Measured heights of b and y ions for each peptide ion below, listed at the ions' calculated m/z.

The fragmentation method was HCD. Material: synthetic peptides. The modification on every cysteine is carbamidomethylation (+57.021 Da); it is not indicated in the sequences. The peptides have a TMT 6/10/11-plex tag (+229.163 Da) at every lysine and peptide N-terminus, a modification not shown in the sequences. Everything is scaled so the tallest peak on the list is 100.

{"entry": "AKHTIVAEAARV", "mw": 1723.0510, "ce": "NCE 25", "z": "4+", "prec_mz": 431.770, "peakList": {"448.790": [100, "b_4^2"], "616.341": [99, "y_6"], "505.332": [77, "b_5^2"], "715.410": [72, "y_7"], "545.304": [46, "y_5"], "299.529": [45, "b_4^3"], "398.266": [40, "b_3^2"], "416.262": [39, "y_4"], "370.246": [36, "b_6^3"], "337.223": [32, "b_5^3"], "554.866": [22, "b_6^2"], "590.384": [18, "b_7^2"], "265.846": [10, "b_3^3"], "345.224": [10, "y_3"], "393.925": [9, "b_7^3"], "436.940": [7, "b_8^3"], "118.086": [5, "y_1"], "358.208": [4, "y_7^2"]}}

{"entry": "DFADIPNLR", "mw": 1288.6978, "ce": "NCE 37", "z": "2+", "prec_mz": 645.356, "peakList": {"678.330": [100, "b_4"], "612.383": [82, "y_5"], "791.414": [26, "b_5"], "175.119": [23, "y_1"], "345.197": [22, "b_1"], "499.299": [16, "y_4"], "945.515": [16, "y_8"], "563.303": [9, "b_3"], "492.266": [8, "b_2"], "1002.509": [7, "b_7"], "288.203": [4, "y_2"], "798.447": [4, "y_7"], "727.410": [3, "y_6"], "888.466": [1, "b_6"]}}

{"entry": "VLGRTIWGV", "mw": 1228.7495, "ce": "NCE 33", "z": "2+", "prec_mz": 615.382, "peakList": {"329.239": [100, "b_1"], "528.332": [85, "b_7^2"], "901.525": [80, "y_8"], "556.843": [67, "b_8^2"], "361.187": [65, "y_3"], "435.292": [38, "b_6^2"], "328.226": [35, "b_4^2"], "442.323": [34, "b_2"], "378.750": [32, "b_5^2"], "788.441": [27, "y_7"], "175.108": [25, "y_2"], "869.577": [13, "b_6"], "1055.656": [7, "b_7"], "499.344": [6, "b_3"], "655.445": [6, "b_4"], "118.086": [4, "y_1"], "474.271": [3, "y_4"], "731.420": [3, "y_6"], "756.493": [2, "b_5"]}}

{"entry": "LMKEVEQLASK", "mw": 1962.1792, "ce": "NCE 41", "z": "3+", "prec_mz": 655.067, "peakList": {"658.886": [100, "b_7^2"], "480.801": [93, "b_4^2"], "534.345": [92, "y_3"], "594.857": [86, "b_6^2"], "904.530": [84, "y_6"], "463.308": [69, "y_2"], "647.429": [50, "y_4"], "343.254": [42, "b_1"], "376.276": [40, "y_1"], "530.335": [39, "b_5^2"], "775.488": [33, "y_5"], "715.428": [29, "b_8^2"], "810.973": [23, "y_10^2"], "474.295": [20, "b_2"], "1003.599": [19, "y_7"], "960.595": [17, "b_4"], "416.280": [14, "b_3^2"], "750.947": [14, "b_9^2"], "1132.641": [14, "y_8"], "1316.765": [14, "b_7"], "1188.706": [13, "b_6"], "745.453": [8, "y_9^2"], "831.553": [8, "b_3"], "1059.664": [7, "b_5"], "794.463": [6, "b_10^2"], "1500.886": [3, "b_9"]}}

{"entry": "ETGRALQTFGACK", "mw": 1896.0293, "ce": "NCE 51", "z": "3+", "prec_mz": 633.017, "peakList": {"359.213": [100, "b_1"], "376.276": [68, "y_1"], "536.306": [46, "y_2"], "664.365": [41, "y_4"], "460.260": [38, "b_2"], "517.282": [38, "b_3"], "337.195": [32, "b_4^2"], "811.433": [23, "y_5"], "607.344": [20, "y_3"], "673.383": [20, "b_4"], "857.504": [14, "b_6"], "912.481": [14, "y_6"], "493.285": [11, "b_7^2"], "744.420": [11, "b_5"], "372.714": [7, "b_5^2"], "1290.700": [7, "b_10"], "645.854": [5, "b_10^2"], "681.372": [5, "b_11^2"]}}

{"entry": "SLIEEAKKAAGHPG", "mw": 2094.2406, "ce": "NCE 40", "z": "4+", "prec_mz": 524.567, "peakList": {"173.092": [100, "y_2"], "596.040": [45, "b_11^3"], "641.726": [23, "b_12^3"], "577.032": [19, "b_10^3"], "430.286": [9, "b_2"], "553.353": [9, "b_9^3"], "317.202": [6, "b_1"], "543.370": [6, "b_3"], "529.674": [5, "b_8^3"], "672.413": [5, "b_4"], "801.456": [5, "b_5"], "893.556": [4, "b_11^2"], "612.385": [3, "y_8^2"], "615.379": [3, "b_7^2"], "833.488": [3, "y_12^2"], "829.526": [2, "b_9^2"], "865.045": [2, "b_10^2"], "794.008": [1, "b_8^2"]}}

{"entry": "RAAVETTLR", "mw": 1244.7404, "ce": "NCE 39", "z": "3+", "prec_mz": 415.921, "peakList": {"175.119": [100, "y_1"], "490.298": [54, "y_4"], "378.732": [46, "b_5^2"], "619.341": [42, "y_5"], "429.256": [35, "b_6^2"], "479.780": [31, "b_7^2"], "193.639": [25, "b_1^2"], "288.203": [25, "y_2"], "389.251": [22, "y_3"], "264.676": [15, "b_3^2"], "314.211": [10, "b_4^2"], "229.158": [9, "b_2^2"], "536.322": [9, "b_8^2"], "718.409": [9, "y_6"], "860.484": [7, "y_8"], "789.446": [6, "y_7"], "756.457": [5, "b_5"], "528.346": [4, "b_3"], "386.271": [3, "b_1"], "627.414": [3, "b_4"], "857.504": [3, "b_6"], "958.552": [3, "b_7"], "195.129": [2, "y_3^2"], "245.653": [2, "y_4^2"]}}